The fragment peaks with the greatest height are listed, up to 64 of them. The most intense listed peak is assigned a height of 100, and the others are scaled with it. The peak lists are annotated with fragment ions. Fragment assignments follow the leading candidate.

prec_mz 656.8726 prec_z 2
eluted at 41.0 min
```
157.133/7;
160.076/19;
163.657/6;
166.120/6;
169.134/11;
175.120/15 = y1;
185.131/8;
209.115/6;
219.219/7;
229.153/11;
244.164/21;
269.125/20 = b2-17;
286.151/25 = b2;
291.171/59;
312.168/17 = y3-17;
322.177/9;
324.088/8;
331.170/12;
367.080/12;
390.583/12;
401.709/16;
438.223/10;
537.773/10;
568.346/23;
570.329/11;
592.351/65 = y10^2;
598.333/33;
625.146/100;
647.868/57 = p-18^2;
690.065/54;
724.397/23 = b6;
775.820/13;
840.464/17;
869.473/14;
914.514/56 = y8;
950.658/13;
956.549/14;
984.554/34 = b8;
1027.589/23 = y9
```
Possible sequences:
#1 ERIPVEFLPGR: confident, 99%
Precursor error: +0.6 ppm
Matched intensity: 38%
Bond coverage: 6 of 10
Residues the ladder does not order: P4-E6, F7-L8, P9-G10

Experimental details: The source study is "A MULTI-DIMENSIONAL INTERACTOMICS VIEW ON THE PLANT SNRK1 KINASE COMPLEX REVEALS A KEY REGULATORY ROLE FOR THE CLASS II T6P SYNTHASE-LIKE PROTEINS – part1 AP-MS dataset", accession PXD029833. Sampled organism(s): Arabidopsis thaliana. Digestion was done with trypsin.